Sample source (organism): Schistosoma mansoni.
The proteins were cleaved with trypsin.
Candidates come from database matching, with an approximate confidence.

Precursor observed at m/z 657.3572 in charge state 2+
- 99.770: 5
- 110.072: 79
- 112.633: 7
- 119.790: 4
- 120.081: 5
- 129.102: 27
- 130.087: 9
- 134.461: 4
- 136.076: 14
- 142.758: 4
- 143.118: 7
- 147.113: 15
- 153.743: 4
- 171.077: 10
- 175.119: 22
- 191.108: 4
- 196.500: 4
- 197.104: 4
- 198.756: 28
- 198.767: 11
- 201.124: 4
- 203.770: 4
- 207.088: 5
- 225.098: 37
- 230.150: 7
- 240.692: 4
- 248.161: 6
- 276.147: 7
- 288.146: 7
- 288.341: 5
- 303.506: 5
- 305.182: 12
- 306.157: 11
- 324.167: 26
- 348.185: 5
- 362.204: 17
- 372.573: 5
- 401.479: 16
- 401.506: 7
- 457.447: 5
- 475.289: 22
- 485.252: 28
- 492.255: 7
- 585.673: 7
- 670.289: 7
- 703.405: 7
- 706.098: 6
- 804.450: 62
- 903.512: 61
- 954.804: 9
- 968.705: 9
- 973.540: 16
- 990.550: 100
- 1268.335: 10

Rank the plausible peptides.
* VSHSVTVEIGGTK | 99%

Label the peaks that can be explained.
147.113 -> y1 | 248.161 -> y2 | 305.182 -> y3 | 362.204 -> y4 | 475.289 -> y5 | 703.405 -> y7 | 804.450 -> y8 | 903.512 -> y9 | 990.550 -> y10 | 324.167 -> b3 | 129.102 -> y1-H2O | 130.087 -> y1-NH3 | 230.150 -> y2-H2O | 492.255 -> b5-H2O | 197.104 -> internal-SH-CO | 201.124 -> internal-VT | 207.088 -> internal-SH-H2O | 225.098 -> internal-SH | 110.072 -> imm. H

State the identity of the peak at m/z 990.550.
The signal at m/z 990.550 corresponds to y10, namely the last 10 residues (SVTVEIGGTK), charge 1+.

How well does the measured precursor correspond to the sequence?
Calculated m/z: 657.3566; error: +0.9 ppm.

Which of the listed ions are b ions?
b3.